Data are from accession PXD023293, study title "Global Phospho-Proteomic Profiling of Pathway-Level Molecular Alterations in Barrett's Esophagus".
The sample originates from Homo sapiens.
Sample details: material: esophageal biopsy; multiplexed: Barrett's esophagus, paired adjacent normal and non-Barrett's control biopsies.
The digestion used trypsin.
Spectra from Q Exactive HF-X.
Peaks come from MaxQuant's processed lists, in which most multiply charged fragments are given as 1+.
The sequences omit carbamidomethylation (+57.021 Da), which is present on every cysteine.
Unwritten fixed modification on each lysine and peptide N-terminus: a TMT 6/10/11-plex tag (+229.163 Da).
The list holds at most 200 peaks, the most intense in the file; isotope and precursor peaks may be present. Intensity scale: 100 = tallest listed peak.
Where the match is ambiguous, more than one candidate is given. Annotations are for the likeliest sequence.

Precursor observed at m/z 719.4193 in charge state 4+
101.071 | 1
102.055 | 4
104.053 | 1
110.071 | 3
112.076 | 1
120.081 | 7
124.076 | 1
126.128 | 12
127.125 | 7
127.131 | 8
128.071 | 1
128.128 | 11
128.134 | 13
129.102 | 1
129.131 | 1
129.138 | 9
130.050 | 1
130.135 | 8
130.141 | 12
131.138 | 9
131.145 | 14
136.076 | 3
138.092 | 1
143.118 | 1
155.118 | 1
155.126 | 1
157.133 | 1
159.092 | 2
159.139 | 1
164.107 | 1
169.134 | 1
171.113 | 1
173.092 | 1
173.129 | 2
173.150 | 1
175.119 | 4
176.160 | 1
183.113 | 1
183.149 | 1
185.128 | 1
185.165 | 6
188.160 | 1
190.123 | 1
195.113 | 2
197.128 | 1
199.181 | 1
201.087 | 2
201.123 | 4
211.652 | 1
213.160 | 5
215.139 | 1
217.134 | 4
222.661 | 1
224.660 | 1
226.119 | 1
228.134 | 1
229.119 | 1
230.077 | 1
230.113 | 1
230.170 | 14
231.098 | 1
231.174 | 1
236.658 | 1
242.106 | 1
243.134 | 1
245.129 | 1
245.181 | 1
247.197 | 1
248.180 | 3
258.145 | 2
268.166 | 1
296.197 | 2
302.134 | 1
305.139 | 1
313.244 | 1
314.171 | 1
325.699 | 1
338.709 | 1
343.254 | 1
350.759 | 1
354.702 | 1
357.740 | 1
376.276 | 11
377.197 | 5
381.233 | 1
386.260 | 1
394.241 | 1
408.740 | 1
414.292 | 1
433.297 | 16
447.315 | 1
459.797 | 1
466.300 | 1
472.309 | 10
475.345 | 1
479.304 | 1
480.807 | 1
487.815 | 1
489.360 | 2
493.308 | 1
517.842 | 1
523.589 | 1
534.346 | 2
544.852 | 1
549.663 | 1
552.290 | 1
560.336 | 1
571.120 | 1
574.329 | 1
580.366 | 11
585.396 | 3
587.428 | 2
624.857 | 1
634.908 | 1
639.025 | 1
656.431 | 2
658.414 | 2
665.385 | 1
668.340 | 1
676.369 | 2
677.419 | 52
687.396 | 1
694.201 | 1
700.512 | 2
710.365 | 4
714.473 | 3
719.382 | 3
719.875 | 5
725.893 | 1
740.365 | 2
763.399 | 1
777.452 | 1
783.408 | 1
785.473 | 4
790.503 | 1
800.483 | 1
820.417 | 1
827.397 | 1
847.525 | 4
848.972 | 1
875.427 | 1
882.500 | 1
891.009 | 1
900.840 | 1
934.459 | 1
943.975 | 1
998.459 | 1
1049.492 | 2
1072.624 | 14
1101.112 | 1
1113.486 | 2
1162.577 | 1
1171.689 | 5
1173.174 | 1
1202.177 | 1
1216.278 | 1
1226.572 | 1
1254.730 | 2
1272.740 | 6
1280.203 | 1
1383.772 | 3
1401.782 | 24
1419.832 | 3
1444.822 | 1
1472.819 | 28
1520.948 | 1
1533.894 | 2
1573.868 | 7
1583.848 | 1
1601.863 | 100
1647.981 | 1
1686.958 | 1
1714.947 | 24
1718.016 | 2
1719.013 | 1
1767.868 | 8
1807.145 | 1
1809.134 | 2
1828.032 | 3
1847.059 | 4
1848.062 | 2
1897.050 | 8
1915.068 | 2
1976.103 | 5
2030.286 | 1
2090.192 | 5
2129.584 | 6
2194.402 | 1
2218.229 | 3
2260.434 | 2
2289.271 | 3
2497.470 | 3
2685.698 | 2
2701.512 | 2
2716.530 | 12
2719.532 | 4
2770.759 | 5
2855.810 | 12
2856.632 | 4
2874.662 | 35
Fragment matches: 376.276 [y1 +K], 433.297 [y2 +G], 580.366 [y3 +F], 677.419 [y4 +P], 790.503 [y5 +L], 847.525 [y6 +G], 480.807 [y7 2+ +L], 587.428 [b1 +K], 700.512 [b2 +I], 350.759 [b2 2+], 479.304 [b4 2+ +PC], 1072.624 [b5 +D], 1171.689 [b6 +V], 1272.740 [b7 +T], 1401.782 [b8 +E], 1472.819 [b9 +A], 1601.863 [b10 +E], 1714.947 [b11 +I], 1828.032 [b12 +I], 1915.068 [b13 +S], 1686.958 [y14-NH3], 1254.730 [b7-H2O], 1383.772 [b8-H2O], 1583.848 [b10-H2O], 848.972 [b11-H2O 2+], 1897.050 [b13-H2O], 1444.822 [a9], 1573.868 [a10], 2874.662 [p], 143.118 [int. LG-CO], 171.113 [int. LG], 173.092 [int. EA-CO], 173.129 [int. VT-CO], 183.113 [int. VT-H2O], 201.087 [int. EA], 201.123 [int. VT], 215.139 [int. EI-CO], 217.134 [int. PF-CO], 231.098 [int. TE], 243.134 [int. EI], 245.129 [int. PF], 258.145 [int. SLG], 268.166 [int. GLP], 302.134 [int. TEA], 314.171 [int. AEI], 102.055 [Imm-E], 120.081 [Imm-F], 230.170 [whole tag], 126.128 [tag reporter], 127.125 [tag reporter], 127.131 [tag reporter], 128.128 [tag reporter], 128.134 [tag reporter], 129.131 [tag reporter], 129.138 [tag reporter], 130.135 [tag reporter], 130.141 [tag reporter], 131.138 [tag reporter], 131.145 [tag reporter], 231.174 [whole tag iso1]
Rank 1: KIPCDVTEAEIISLGLPFGK
P(correct): 99%
PTMs: only the fixed ones
Calculated monoisotopic mass: 2873.6545 Da
Matched intensity: 68%
Bond coverage: 18 of 19
Protein match: Polypyrimidine tract-binding protein 3 (PTBP3, O95758)
Precursor neutral mass: 2873.648 Da
Residues the ladder does not order: P3-C4